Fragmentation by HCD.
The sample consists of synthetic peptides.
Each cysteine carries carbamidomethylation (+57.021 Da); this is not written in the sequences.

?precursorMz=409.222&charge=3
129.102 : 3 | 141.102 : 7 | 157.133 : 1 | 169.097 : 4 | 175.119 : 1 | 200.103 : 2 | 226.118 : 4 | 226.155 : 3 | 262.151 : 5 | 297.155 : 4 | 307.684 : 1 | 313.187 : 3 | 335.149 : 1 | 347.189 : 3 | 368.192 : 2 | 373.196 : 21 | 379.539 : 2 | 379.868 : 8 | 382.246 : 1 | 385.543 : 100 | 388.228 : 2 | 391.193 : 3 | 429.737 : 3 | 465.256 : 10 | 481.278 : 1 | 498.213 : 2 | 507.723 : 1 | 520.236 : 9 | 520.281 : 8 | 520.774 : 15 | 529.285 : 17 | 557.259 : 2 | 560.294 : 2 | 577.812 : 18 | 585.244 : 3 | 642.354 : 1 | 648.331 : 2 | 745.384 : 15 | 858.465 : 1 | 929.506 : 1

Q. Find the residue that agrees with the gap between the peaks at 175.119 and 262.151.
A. That is a gap of 87.032, so it matches serine (S) (residue mass 87.032).

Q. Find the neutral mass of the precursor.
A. The value is 1224.644 Da, the product of (m/z − 1.00728) and 3.

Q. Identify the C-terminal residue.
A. R, that is, arginine.

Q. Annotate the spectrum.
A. 175.119 = y1 +R; 262.151 = y2 +S; 391.193 = y3 +E; 520.236 = y4 +E; 648.331 = y5 +K; 745.384 = y6 +P; 373.196 = y6++; 858.465 = y7 +I; 429.737 = y7++; 929.506 = y8 +A; 465.256 = y8++; 529.285 = y9++ +Q; 577.812 = y10++ +P; 385.543 = y10+++; 169.097 = b2 +AP; 297.155 = b3 +Q; 368.192 = b4 +A; 481.278 = b5 +I; 520.281 = y9-H2O++; 520.774 = y9-NH3++; 141.102 = a2; 200.103 = int(QA); 226.118 = int(PQ); 226.155 = int(PK); 313.187 = int(QAI)

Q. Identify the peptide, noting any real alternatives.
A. APQAIPKEESR, almost certain